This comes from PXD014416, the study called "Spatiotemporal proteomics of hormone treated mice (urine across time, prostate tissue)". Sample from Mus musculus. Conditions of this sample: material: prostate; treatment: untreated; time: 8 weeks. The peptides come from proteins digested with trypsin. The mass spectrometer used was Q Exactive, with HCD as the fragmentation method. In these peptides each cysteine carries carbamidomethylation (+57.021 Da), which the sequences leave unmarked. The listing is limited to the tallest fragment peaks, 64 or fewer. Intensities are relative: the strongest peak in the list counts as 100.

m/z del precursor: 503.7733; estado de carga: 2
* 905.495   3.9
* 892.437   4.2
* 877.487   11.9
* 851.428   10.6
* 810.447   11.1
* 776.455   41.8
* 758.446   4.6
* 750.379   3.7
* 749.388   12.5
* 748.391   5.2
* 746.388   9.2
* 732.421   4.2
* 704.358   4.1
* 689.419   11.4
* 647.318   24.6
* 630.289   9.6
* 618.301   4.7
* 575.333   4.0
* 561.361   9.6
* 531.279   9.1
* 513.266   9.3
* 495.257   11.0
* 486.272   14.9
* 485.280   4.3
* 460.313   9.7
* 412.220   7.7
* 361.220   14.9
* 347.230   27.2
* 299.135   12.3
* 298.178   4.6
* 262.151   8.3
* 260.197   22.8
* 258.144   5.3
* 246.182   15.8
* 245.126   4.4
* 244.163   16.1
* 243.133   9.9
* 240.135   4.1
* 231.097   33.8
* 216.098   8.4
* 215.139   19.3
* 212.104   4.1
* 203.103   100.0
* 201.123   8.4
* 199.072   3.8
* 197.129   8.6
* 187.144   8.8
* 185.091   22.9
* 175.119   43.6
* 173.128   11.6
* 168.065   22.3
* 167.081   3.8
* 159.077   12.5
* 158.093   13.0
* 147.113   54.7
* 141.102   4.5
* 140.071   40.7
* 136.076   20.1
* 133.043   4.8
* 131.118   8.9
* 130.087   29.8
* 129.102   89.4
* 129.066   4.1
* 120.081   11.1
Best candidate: TESGATLTVK
Probability: 0.99
Matched intensity: 45% | Bond coverage: 8 of 9 | Protein match: Myosin-8 (Myh8, P13542) | Protein positions: 66-75 | Species: Mus musculus | Precursor neutral mass: 1005.532 Da | Stretches of unproven order: G4-A5
Labelled peaks: y1-H2O (129.10) | y1-NH3 (130.09) | y1 (147.11) | a2 (203.10) | internal SGA (216.10) | b2 (231.10) | y2 (246.18) | y3 (347.23) | y4 (460.31) | precursor-NH3++ (495.26) | y5 (561.36) | y7 (689.42) | y8-H2O (758.45) | y8 (776.46) | y9 (905.50)